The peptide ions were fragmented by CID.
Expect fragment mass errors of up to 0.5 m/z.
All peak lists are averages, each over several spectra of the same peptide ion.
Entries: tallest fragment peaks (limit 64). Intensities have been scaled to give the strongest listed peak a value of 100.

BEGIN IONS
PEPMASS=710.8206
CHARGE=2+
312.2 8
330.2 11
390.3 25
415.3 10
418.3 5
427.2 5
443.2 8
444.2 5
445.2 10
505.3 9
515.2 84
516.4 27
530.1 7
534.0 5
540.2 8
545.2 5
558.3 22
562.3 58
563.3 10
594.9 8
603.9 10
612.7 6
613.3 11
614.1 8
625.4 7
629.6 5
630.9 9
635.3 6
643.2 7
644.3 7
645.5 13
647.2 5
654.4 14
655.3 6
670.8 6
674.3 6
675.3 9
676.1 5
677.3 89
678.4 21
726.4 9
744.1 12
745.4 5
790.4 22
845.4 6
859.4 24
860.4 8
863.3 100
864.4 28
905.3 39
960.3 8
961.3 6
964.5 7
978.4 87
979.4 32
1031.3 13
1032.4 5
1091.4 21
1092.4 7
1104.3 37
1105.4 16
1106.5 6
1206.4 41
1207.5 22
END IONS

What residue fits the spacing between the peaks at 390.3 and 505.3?
It works out to 115.0, which fits aspartate (D) (residue mass 115.0).

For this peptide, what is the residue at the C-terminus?
Arginine, R.

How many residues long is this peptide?
Number of residues: 12.

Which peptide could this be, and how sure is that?
ITDLDWDGDSQR
Confidence in the match: confident

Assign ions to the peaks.
b3-H2O	312.2
b3	330.2
y3	390.3
a4	415.3
b4	443.2
y4	505.3
b5-H2O	540.2
y5-NH3	545.2
b5	558.3
y5	562.3
y5+i	563.3
y10^2	603.9
y11-H2O^2	645.5
y11^2	654.4
y6	677.3
y6+i	678.4
b6-H2O	726.4
y7-H2O	845.4
b7	859.4
b7+i	860.4
y7	863.3
y7+i	864.4
y8-H2O	960.3
y8	978.4
y8+i	979.4
b9	1031.3
b9+i	1032.4
y9	1091.4
y9+i	1092.4
y10	1206.4
y10+i	1207.5

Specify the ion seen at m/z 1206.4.
That's y10 at m/z 1206.4, in other words the last 10 residues (DLDWDGDSQR), charge 1+.

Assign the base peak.
The ion y7 accounts for m/z 863.3: the last 7 residues (WDGDSQR), charge 1+.